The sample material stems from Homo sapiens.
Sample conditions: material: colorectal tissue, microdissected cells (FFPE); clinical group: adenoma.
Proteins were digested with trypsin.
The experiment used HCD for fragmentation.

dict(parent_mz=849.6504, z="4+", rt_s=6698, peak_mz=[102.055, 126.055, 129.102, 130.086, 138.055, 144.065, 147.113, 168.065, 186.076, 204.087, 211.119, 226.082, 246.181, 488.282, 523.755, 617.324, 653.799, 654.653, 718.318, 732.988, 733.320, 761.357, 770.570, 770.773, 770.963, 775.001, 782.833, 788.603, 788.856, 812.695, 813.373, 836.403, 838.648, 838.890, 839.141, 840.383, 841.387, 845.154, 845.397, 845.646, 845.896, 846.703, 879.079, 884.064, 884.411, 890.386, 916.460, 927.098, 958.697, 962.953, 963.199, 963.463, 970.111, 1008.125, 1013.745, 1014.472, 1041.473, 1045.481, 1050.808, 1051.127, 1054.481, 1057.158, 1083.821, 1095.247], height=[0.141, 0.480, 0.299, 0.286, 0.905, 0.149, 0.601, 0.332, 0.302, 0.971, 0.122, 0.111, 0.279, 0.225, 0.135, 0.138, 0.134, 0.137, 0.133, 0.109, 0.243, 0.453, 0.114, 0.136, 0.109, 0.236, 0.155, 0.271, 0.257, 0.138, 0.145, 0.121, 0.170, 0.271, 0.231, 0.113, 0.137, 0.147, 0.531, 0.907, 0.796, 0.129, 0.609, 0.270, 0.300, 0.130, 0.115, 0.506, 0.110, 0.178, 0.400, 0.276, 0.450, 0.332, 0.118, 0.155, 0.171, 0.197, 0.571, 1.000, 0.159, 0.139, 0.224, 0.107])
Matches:
1. ARQEFEERMEEESQSQGRDLTLEENQVK, probability 0.99
Modifications: none | Error: +0.9 ppm | Source protein: Structural maintenance of chromosomes protein 1A (SMC1A, Q14683) | Residues: 346-373 | Organism: Homo sapiens | Neutral mass: 3394.572 Da
What each peak is: 845.65 p-NH3^4+ 13C, 845.90 p-NH3^4+ 13C2, 879.08 y22^3+, 147.11 y1, 1050.81 b26^3+, 845.40 p-NH3^4+, 927.10 b23^3+, 761.36 b6, 970.11 b24^3+, 1008.13 b25^3+, 129.10 y1-H2O, 130.09 y1-NH3, 246.18 y2, 884.06 b22^3+, 775.00 b19^3+, 488.28 y4, 1083.82 b27^3+, 782.83 b12^2+, 845.15 p-H2O^4+, 102.06 E immonium, 617.32 y5, 812.70 b20^3+, 523.76 b8^2+, 653.80 b10^2+, 718.32 b11^2+, 890.39 b7, 211.12 b2-NH3, 916.46 y16^2+